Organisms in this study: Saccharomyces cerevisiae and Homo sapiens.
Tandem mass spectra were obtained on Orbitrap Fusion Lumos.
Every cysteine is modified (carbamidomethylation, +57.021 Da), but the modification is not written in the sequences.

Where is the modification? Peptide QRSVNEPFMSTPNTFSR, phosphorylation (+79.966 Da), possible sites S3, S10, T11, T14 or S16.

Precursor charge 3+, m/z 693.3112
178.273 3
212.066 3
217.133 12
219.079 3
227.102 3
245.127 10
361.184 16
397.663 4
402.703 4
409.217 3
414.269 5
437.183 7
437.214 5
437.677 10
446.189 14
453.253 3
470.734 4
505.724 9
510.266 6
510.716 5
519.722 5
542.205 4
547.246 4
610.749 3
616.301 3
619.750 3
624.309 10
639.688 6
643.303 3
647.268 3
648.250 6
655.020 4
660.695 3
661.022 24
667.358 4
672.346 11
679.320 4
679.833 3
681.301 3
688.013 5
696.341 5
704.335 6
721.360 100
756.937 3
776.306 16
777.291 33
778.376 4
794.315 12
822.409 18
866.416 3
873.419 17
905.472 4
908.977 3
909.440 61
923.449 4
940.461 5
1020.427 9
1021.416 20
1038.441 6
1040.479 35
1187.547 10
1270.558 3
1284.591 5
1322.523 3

It is on S3, making the peptide QRS[+79.9663]VNEPFMSTPNTFSR. What is seen for b7 2+ at 446.189, y8 at 909.440 and y9 at 1040.479 fits S3 and does not fit S10. Modification at S3 explains y7 at 822.409, y8 at 909.440 and y9 at 1040.479; modification at T11 does not. With the modification on S3 there is a fit to y6 at 721.360, y8 at 909.440 and y9 at 1040.479; with it on T14 there is not.

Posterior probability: 99%
Labelled peaks:
  217.133 int. PF-CO
  219.079 int. MS
  227.102 int. EP
  245.127 int. PF
  361.184 y6 2+
  397.663 b6 2+
  402.703 y7-H2O 2+
  409.217 y3
  437.183 b7-H2O 2+
  437.677 b7-NH3 2+
  446.189 b7 2+
  453.253 b4-H3PO4
  470.734 b8-H3PO4 2+
  510.266 y4
  510.716 b8-H2O 2+
  519.722 b8 2+
  547.246 int. PNTFS
  619.750 b10-H2O 2+
  624.309 y5
  647.268 b5-H2O
  648.250 b5-NH3
  696.341 b6-H3PO4
  704.335 y6-NH3
  721.360 y6
  776.306 b6-H2O
  777.291 b6-NH3
  794.315 b6
  822.409 y7
  909.440 y8
  940.461 b8-H3PO4
  1020.427 b8-H2O
  1021.416 b8-NH3
  1038.441 b8
  1040.479 y9
  1187.547 y10
  1284.591 y11